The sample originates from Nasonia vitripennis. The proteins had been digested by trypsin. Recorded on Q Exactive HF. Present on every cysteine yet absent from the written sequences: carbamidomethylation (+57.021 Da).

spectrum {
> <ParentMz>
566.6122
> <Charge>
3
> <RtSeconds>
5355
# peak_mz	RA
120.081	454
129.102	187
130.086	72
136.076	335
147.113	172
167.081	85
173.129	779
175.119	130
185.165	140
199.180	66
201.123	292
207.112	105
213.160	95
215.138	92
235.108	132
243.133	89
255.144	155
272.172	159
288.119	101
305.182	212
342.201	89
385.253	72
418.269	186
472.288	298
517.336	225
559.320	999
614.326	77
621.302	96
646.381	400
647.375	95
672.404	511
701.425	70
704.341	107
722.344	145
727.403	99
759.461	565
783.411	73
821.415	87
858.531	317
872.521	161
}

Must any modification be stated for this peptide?
The answer is no.

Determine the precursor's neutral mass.
From (m/z − 1.00728) × 3 we get 1696.815 Da.

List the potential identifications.
EMFSEAMSLLSSLPR [confident, 99%]

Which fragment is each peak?
immonium F 120.081, y1 175.119, y2-NH3 255.144, y2 272.172, SEA internal 288.119, y3 385.253, y4 472.288, y5 559.320, y6 672.404, y8 872.521